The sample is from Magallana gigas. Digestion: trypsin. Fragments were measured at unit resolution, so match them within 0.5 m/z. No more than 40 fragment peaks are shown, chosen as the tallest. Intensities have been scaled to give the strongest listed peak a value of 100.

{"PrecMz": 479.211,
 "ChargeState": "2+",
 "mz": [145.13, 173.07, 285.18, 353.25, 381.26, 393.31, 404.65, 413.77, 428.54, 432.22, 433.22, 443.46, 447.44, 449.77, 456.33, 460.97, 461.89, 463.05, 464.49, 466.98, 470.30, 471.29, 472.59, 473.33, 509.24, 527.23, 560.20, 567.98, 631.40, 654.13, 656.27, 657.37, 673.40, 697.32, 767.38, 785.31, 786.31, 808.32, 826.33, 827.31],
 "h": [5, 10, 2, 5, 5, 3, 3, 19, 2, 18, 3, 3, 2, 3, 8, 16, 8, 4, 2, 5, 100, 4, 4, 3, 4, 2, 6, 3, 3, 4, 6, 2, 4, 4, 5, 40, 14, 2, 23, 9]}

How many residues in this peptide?
The peptide is 8 residues long.

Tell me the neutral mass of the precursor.
Subtract 1.00728 from the m/z and multiply the result by 2: 956.407 Da.

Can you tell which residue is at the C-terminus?
It is leucine or isoleucine (L/I).

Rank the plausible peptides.
1. TAEEHEEL: 0.99

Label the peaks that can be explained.
precursor-H2O++ at 470.30; y6 at 785.31; b7 at 826.33; b7++ at 413.77; y6 M+1 at 786.31; b2 at 173.07; b7 M+1 at 827.31; y5 at 656.27; a2 at 145.13; y6-H2O at 767.38; b6 at 697.32; y4-H2O at 509.24; y6++ at 393.31; y5 M+1 at 657.37; b7-H2O at 808.32; y4 at 527.23